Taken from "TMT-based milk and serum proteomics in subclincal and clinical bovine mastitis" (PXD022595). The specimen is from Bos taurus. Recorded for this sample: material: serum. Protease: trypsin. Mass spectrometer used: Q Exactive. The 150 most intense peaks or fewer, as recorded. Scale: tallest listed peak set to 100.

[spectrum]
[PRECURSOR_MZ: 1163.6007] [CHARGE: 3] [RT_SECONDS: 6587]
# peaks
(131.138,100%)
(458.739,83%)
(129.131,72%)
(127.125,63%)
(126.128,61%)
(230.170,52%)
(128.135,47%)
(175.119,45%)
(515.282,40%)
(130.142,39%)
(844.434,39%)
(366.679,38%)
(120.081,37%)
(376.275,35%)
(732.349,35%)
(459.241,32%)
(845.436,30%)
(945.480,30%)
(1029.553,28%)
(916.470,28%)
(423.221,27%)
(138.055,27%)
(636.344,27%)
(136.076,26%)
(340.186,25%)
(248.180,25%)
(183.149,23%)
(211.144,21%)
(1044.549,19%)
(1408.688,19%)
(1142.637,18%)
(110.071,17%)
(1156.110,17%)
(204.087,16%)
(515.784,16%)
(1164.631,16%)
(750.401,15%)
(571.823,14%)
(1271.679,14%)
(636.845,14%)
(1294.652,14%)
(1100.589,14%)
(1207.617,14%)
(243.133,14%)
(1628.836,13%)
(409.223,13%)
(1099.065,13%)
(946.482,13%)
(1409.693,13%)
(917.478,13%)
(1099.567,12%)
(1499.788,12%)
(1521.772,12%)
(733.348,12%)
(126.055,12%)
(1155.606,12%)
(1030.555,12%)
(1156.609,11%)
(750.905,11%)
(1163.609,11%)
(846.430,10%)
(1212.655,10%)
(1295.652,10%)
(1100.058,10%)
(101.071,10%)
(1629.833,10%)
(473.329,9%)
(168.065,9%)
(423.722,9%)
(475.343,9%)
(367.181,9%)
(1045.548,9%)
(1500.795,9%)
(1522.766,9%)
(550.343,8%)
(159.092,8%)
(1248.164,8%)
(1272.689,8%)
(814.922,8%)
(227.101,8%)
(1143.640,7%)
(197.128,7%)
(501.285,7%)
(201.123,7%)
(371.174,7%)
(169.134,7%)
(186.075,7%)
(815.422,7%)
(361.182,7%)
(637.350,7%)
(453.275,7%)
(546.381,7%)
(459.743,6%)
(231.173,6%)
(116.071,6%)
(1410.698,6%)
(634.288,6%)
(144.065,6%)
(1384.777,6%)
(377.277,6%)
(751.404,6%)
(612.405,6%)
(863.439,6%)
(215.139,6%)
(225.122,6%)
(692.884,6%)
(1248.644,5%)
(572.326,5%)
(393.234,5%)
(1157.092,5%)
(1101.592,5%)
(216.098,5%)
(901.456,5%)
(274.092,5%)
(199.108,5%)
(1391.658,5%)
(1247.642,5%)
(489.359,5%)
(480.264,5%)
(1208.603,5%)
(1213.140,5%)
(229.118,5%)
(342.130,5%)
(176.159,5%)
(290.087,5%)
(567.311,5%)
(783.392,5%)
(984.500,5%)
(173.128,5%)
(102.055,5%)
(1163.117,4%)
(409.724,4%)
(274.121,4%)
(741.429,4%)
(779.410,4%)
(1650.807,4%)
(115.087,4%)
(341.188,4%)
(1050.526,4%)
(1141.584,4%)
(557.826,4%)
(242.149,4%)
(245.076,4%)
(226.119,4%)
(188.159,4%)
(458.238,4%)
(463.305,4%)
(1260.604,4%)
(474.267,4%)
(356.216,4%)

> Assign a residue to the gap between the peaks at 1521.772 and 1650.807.
The observed gap, 129.035, agrees with the residue mass of glutamate (E), 129.043.

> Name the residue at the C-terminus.
Arginine (R).

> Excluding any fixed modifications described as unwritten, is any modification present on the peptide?
Yes. The peptide carries the following: a TMT 6/10/11-plex tag on the N-terminus and carbamidomethylation on C24.

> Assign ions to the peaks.
- 175.119: y(1)
- 361.182: y(3)
- 474.267: y(4)
- 844.434: y(7)
- 945.480: y(8)
- 1044.549: y(9)
- 1207.617: y(10)
- 1294.652: y(11)
- 1408.688: y(12)
- 1521.772: y(13)
- 1650.807: y(14)
- 393.234: b(1)
- 480.264: b(2)
- 732.349: b(4)
- 366.679: b(4)^2+
- 423.221: b(5)^2+
- 916.470: b(6)
- 458.739: b(6)^2+
- 1029.553: b(7)
- 515.282: b(7)^2+
- 1142.637: b(8)
- 571.823: b(8)^2+
- 1271.679: b(9)
- 636.344: b(9)^2+
- 1384.777: b(10)
- 692.884: b(10)^2+
- 1499.788: b(11)
- 750.401: b(11)^2+
- 1628.836: b(12)
- 814.922: b(12)^2+
- 863.439: b(13)^2+
- 984.500: b(15)^2+
- 1141.584: b(18)^2+
- 1391.658: y(12)-NH3
- 173.128: int VT-CO
- 183.149: int PL-CO
- 199.108: int TP
- 201.123: int VT
- 211.144: int PL
- 215.139: int LE-CO
- 225.122: int LE-H2O
- 227.101: int EP
- 229.118: int DI
- 243.133: int LE
- 245.076: int DE
- 274.121: int IC(cam)
- 340.186: int EPL
- 342.130: int DEP
- 356.216: int LLE
- 371.174: int PIC(cam)
- 567.311: int PLELN
- 102.055: E immonium
- 110.071: H immonium
- 136.076: Y immonium
- 230.170: intact tag
- 126.128: reporter ion
- 127.125: reporter ion
- 128.135: reporter ion
- 129.131: reporter ion
- 130.142: reporter ion
- 131.138: reporter ion
- 231.173: intact tag M+1
- 341.188: int EPL M+1
- 367.181: b(4)^2+ M+1
- 423.722: b(5)^2+ M+1
- 459.241: b(6)^2+ M+1
- 459.743: b(6)^2+ M+2
- 515.784: b(7)^2+ M+1
- 572.326: b(8)^2+ M+1
- 636.845: b(9)^2+ M+1
- 637.350: b(9)^2+ M+2
- 733.348: b(4) M+1
- 750.905: b(11)^2+ M+1
- 751.404: b(11)^2+ M+2
- 815.422: b(12)^2+ M+1
- 845.436: y(7) M+1
- 917.478: b(6) M+1
- 946.482: y(8) M+1
- 1030.555: b(7) M+1
- 1045.548: y(9) M+1
- 1143.640: b(8) M+1
- 1272.689: b(9) M+1
- 1295.652: y(11) M+1
- 1409.693: y(12) M+1
- 1410.698: y(12) M+2
- 1500.795: b(11) M+1
- 1522.766: y(13) M+1
- 1629.833: b(12) M+1

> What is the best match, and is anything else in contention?
* (tmt)-YSHDIALLELDEPLELNSYVTPIC(cam)IADR, probability 99%